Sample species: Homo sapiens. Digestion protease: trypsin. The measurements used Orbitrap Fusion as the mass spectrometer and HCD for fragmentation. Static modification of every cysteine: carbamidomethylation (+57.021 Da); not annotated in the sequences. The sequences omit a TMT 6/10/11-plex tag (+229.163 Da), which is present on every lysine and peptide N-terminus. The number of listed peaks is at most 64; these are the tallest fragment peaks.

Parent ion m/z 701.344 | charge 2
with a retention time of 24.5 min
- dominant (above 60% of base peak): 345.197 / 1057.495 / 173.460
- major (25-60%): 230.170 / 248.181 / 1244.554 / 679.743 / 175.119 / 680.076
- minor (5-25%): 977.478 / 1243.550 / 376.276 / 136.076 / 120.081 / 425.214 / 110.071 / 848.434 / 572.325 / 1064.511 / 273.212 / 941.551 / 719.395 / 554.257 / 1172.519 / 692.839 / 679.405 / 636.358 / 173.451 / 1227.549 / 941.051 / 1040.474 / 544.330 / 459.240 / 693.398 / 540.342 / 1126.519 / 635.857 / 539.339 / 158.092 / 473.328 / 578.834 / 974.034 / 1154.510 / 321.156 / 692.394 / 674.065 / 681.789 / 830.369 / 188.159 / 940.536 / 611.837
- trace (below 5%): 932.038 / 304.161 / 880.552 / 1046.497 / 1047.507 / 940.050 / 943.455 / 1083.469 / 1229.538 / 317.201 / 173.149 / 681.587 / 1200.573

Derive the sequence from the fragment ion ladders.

The precursor m/z of 701.344 at charge 2+ translates to a neutral mass of 1400.673 Da.

Stepping through the y ions from the C-terminus, beginning from water plus a proton (19.018):
y1 175.119: +156.101 = R
y3 425.214: +250.095 = a gap, perhaps S + Y
y4 554.257: +129.043 = E
y6 830.369: +276.112 = a gap, perhaps E + F
y7 943.455: +113.086 = L/I
y8 1057.495: +114.040 = N
Between the last y ion and the whole peptide (MH+): 344.19 = a gap consistent with D, after taking off the terminal +229.16

b-ion ladder, read starting at the N-terminus, from a single proton (1.007):
b1 345.197: +344.190 = a gap consistent with D, after taking off the terminal +229.16
b2 459.240: +114.043 = N
b3 572.325: +113.085 = L/I
b4 719.395: +147.070 = F
b5 848.434: +129.039 = E
b6 977.478: +129.044 = E
b7 1064.511: +87.033 = S
From the final b ion to the full peptide (MH+, water subtracted): 319.16 = a gap, perhaps R + Y

Across the two ladders, b 1064.511 to the complement of y 175.119: 163.06 = Y

Sequence with mass gaps: <344.190>NLFEESYR. L stands for leucine or isoleucine, which have the same mass.

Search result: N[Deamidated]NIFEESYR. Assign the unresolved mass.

Gap 344.190 -> [TMT6plex]-N[Deamidated] (344.190)
Its calculated mass is 1400.677 Da, and the precursor gives 1400.673.

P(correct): 0.99
Peaks accounted for:
| m/z | ion |
|---|---|
| 120.081 | imm F |
| 136.076 | imm Y |
| 158.092 | y1-NH3 |
| 175.119 | y1 |
| 230.170 | whole tag |
| 317.201 | a1 |
| 321.156 | y2-NH3 |
| 345.197 | b1 |
| 425.214 | y3 |
| 459.240 | b2 |
| 544.330 | a3 |
| 554.257 | y4 |
| 572.325 | b3 |
| 692.839 | prec-NH3^2 |
| 719.395 | b4 |
| 830.369 | y6 |
| 848.434 | b5 |
| 943.455 | y7 |
| 977.478 | b6 |
| 1040.474 | y8-NH3 |
| 1046.497 | b7-H2O |
| 1047.507 | b7-H2O M+1 |
| 1057.495 | y8 |
| 1064.511 | b7 |